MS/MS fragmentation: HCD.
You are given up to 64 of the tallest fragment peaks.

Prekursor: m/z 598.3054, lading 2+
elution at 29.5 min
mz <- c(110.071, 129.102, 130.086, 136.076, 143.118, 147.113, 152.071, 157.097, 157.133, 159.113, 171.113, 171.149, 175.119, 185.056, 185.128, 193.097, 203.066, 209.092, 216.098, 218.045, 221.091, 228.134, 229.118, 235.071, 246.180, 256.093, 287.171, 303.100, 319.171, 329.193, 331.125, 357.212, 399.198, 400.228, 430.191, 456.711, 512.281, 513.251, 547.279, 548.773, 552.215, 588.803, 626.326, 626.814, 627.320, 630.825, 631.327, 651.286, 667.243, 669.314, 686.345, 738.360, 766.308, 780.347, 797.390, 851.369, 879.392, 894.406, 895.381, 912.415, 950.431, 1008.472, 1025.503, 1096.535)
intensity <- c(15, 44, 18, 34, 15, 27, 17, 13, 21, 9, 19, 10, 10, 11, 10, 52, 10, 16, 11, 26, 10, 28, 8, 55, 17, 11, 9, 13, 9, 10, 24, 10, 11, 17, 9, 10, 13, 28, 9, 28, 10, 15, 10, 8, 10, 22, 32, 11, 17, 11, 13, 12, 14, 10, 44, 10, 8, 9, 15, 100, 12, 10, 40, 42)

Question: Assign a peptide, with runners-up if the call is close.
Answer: VAIDGNNHEVK 0.99

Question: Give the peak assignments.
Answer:
* 912.42 = y8
* 129.10 = y1-H2O
* 797.39 = y7
* 1096.54 = y10
* 1025.50 = y9
* 548.77 = y10^2
* 513.25 = y9^2
* 147.11 = y1
* 157.13 = int(AI-CO)
* 171.11 = b2
* 130.09 = y1-NH3
* 246.18 = y2
* 110.07 = immonium H
* 143.12 = a2
* 895.38 = y8-NH3
* 512.28 = y4
* 950.43 = b9
* 399.20 = y7^2
* 1008.47 = y9-NH3
* 456.71 = y8^2
* 185.13 = int(AI)
* 626.33 = y5
* 357.21 = y3-H2O
* 894.41 = y8-H2O
* 229.12 = int(ID)

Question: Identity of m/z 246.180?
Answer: Peak m/z 246.180 -> y2: the last 2 residues (VK), charge 1+.

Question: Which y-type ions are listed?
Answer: y1, y2, y4, y5, y7, y8, y9 and y10.